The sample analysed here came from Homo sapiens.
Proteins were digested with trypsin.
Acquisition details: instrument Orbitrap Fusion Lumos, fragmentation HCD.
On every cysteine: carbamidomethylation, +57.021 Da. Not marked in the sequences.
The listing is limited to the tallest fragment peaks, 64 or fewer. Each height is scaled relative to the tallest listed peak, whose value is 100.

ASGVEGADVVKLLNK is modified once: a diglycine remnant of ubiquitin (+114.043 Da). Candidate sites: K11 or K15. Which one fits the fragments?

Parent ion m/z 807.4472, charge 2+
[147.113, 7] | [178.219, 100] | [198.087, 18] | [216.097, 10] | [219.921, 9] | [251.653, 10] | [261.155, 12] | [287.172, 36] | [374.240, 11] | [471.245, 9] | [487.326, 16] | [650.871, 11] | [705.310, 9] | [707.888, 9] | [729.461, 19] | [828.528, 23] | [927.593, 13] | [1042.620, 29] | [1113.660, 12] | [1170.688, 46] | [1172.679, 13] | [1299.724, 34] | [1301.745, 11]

It is on K11, making the peptide ASGVEGADVVK[GG]LLNK. Judged by y1 at 147.113, y3 at 374.240 and y4 at 487.326, the fit is to K11 and not to K15.

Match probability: 99%
Fragment assignments:
| m/z | ion |
|---|---|
| 147.113 | y1 |
| 261.155 | y2 |
| 374.240 | y3 |
| 487.326 | y4 |
| 729.461 | y5 |
| 828.528 | y6 |
| 927.593 | y7 |
| 1042.620 | y8 |
| 1113.660 | y9 |
| 1170.688 | y10 |
| 1299.724 | y11 |
| 216.097 | b3 |
| 198.087 | b3-H2O |